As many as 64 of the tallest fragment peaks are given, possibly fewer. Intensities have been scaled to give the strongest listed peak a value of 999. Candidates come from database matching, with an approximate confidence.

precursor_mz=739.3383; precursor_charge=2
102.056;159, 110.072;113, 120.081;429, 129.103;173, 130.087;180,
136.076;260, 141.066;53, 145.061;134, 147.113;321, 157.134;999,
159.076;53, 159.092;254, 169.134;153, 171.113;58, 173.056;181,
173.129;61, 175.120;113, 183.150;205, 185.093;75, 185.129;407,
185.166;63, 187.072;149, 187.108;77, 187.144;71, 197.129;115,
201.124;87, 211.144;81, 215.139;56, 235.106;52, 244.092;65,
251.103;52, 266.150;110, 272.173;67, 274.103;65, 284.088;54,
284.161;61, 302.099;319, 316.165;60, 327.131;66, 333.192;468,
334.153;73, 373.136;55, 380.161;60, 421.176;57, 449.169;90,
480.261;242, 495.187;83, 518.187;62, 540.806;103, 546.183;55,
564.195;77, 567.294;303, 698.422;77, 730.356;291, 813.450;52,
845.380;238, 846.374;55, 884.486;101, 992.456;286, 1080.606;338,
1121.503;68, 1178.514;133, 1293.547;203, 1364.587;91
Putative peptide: LAN[+0.9840]GEFDYSFWK
How sure: very strong, 99%
Next best: -
Bond coverage: 11 of 11 | Source protein: NADH dehydrogenase [ubiquinone] 1 beta subcomplex subunit 10 (ndub-10, Q93831) | Protein's organism: Caenorhabditis elegans | Precursor neutral mass: 1476.662 Da
Matched peaks:
| m/z | ion |
|---|---|
| 102.056 | imm(E) |
| 120.081 | imm(F) |
| 129.103 | y1-H2O |
| 130.087 | y1-NH3 |
| 136.076 | imm(Y) |
| 145.061 | int. N[+0.9840]G-CO |
| 147.113 | y1 |
| 157.134 | a2 |
| 159.076 | int. AN[+0.9840]-CO |
| 159.092 | imm(W) |
| 173.056 | int. N[+0.9840]G |
| 185.129 | b2 |
| 187.072 | int. AN[+0.9840] |
| 235.106 | int. SF |
| 244.092 | int. AN[+0.9840]G |
| 251.103 | int. YS |
| 284.088 | int. N[+0.9840]GE-H2O |
| 302.099 | int. N[+0.9840]GE |
| 316.165 | y2-NH3 |
| 333.192 | y2 |
| 334.153 | int. FW |
| 373.136 | int. AN[+0.9840]GE |
| 449.169 | int. N[+0.9840]GEF |
| 480.261 | y3 |
| 567.294 | y4 |
| 730.356 | y5 |
| 845.380 | y6 |
| 992.456 | y7 |
| 1121.503 | y8 |
| 1178.514 | y9 |
| 1293.547 | y10 |
| 1364.587 | y11 |

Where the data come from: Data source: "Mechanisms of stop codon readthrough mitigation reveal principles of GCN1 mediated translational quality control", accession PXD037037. The study covers Caenorhabditis elegans and Homo sapiens. Digest: trypsin. Setup: Q Exactive HF, HCD.